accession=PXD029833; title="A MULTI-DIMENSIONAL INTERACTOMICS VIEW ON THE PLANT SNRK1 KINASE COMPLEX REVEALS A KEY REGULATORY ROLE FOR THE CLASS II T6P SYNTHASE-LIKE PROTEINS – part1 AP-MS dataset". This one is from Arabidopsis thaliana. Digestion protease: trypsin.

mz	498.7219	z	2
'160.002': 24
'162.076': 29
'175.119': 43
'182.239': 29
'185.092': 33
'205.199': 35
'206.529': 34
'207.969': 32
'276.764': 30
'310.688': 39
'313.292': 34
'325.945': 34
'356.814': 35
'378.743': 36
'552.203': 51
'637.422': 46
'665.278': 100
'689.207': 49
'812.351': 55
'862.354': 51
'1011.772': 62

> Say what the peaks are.
175.119 [y1 +R] | 552.203 [y4 +C[Carbamidomethyl]GC[Carbamidomethyl]] | 665.278 [y5 +I] | 812.351 [y6 +F] | 185.092 [b2 +SP]

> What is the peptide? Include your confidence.
SPFIC[Carbamidomethyl]GC[Carbamidomethyl]R (0.98)